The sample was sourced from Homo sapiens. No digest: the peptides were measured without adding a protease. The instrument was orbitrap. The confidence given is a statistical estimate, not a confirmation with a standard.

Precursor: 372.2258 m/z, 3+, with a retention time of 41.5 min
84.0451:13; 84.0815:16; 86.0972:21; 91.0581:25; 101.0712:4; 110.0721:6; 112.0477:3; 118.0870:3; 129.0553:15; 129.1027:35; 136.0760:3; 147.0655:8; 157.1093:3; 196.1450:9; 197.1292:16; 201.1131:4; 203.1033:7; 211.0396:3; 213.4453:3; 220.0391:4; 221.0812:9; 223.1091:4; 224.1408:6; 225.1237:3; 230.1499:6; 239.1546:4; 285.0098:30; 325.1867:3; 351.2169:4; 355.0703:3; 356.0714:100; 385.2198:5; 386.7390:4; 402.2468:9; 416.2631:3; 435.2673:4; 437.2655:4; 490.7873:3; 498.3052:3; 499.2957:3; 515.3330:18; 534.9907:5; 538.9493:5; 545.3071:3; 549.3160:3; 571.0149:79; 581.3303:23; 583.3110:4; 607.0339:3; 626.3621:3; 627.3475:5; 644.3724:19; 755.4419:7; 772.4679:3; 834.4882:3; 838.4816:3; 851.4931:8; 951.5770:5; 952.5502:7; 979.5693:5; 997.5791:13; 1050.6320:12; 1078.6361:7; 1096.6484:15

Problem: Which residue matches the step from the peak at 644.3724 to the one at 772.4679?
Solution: For a gap of 128.0955, the match is lysine (K), with residue mass 128.0950.

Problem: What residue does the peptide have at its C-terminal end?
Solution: It is valine (V).

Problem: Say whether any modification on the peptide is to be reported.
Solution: No, there is none to report.

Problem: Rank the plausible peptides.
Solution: QLTKELRQV
How sure: very strong
Next best: none found

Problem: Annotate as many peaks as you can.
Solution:
84.0451	immonium E-H2O
84.0815	immonium K-NH3
86.0972	immonium L/I
101.0712	a1+
118.0870	y1+
224.1408	b2-H2O+
225.1237	b2-NH3+
325.1867	b3-H2O+
385.2198	y3-NH3+
386.7390	y6++
402.2468	y3+
435.2673	b7++
437.2655	y7++
490.7873	b8-NH3++
498.3052	y4-NH3+
499.2957	b8++
515.3330	y4+
583.3110	b5-NH3+
626.3621	y5-H2O+
627.3475	y5-NH3+
644.3724	y5+
755.4419	y6-NH3+
772.4679	y6+
979.5693	b8-H2O+
997.5791	b8+

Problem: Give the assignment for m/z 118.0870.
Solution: You are looking at y1+ at m/z 118.0870, which corresponds to the last residue (V), charge 1+.

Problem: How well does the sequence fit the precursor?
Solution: +4.4 ppm, based on a calculated m/z of 372.2241.

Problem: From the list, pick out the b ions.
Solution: b7 and b8.

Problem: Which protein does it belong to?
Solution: Ras association domain-containing protein 8 (RASSF8, Q8NHQ8), residues 339 to 347.